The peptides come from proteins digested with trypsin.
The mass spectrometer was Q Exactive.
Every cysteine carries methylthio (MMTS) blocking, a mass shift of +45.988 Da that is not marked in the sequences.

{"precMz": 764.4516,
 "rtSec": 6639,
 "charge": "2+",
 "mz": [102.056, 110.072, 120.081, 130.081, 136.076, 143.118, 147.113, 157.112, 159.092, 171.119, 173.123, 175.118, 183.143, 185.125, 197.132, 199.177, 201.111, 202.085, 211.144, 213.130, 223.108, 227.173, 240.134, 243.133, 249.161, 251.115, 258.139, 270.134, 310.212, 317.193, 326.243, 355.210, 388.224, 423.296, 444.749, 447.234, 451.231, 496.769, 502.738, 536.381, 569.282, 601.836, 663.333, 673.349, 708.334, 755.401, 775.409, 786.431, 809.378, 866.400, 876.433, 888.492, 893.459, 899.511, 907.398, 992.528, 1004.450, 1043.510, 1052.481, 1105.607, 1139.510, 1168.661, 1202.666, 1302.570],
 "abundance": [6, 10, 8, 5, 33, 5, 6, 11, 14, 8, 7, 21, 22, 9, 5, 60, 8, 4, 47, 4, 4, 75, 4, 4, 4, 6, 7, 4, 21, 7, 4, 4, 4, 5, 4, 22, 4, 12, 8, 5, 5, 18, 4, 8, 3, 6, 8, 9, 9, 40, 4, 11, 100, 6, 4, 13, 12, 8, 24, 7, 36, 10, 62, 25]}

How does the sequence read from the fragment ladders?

The 2+ precursor ion, m/z 764.4516, has neutral mass 1526.889 Da.

Starting from water plus a proton (19.018), the y series reads from the C-terminus:
y1 175.118: +156.100 = R
y3 317.193: +142.075 = tentatively A + A
y5 569.282: +252.089 = maybe D + H; order not shown
y? 893.459: +324.177 = a stretch of undetermined residues
y? 992.528: +99.069 = V
y? 1105.607: +113.079 = L/I
y? 1202.666: +97.059 = P
Subtract the last y ion from the whole peptide (MH+): 325.23 = a stretch of undetermined residues

The b series goes from the N-terminus, and its starting value is a proton (1.007):
b2 227.173: +226.166 = tentatively L/I + L/I
b3 326.243: +99.070 = V
b4 423.296: +97.053 = P
b5 536.381: +113.085 = L/I

Together the steps give [226.166]VPLV[324.177][252.089][142.075]R, with each open stretch written as its mass. L = Leu or Ile.

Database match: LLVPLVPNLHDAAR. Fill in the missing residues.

Gap 226.166 -> LL (226.168)
Gap 324.177 -> PNL (324.180)
Gap 252.089 -> HD (252.086)
Gap 142.075 -> AA (142.074)
The whole peptide comes to 1526.893 Da, against 1526.889 measured.

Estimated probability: 99%
Fragment ions: 110.072 -> imm H, 175.118 -> y1, 211.144 -> internal PL, 227.173 -> b2, 310.212 -> internal LVP, 317.193 -> y3, 326.243 -> b3, 423.296 -> b4, 447.234 -> y8²⁺, 496.769 -> y9²⁺, 536.381 -> b5, 569.282 -> y5, 601.836 -> y11²⁺, 876.433 -> y8-NH3, 893.459 -> y8, 992.528 -> y9, 1105.607 -> y10, 1202.666 -> y11